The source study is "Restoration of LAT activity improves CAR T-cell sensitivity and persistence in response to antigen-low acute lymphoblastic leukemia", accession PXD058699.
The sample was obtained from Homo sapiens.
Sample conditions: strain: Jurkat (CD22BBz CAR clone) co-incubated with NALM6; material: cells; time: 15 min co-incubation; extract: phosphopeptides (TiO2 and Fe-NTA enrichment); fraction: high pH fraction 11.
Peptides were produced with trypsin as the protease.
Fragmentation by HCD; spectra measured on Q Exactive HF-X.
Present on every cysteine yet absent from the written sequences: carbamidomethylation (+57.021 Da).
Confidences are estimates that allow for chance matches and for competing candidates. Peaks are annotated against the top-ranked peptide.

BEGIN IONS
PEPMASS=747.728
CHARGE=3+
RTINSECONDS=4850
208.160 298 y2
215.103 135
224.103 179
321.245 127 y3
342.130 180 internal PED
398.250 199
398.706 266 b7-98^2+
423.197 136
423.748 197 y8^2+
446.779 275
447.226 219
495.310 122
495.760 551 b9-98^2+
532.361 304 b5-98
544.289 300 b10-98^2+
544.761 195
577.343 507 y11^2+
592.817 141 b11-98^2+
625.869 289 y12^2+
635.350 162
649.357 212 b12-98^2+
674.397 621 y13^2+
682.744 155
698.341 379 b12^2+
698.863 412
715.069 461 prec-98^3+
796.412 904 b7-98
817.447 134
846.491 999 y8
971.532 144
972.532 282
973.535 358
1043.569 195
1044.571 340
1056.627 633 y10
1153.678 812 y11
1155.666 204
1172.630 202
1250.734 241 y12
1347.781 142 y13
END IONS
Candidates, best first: {"K[+4.0251]GPR[+6.0201]T[+79.9663]PS[+79.9663]PPPPIPEDIALGK[+4.0251]": "90%"}
Modifications: a SILAC label on K1, a heavy SILAC label on R4, phosphorylation on T5, phosphorylation on S7 and a SILAC label on K20
Matched intensity: 68%
Bonds covered: 7 of 19
Protein: Zinc finger CCCH domain-containing protein 13 (ZC3H13, Q5T200)
Position in protein: 259-278
Taxon: Homo sapiens
Neutral mass: 2240.162 Da
Stretches of unproven order: K1-S7, P11-I12, P13-A17, G19-K20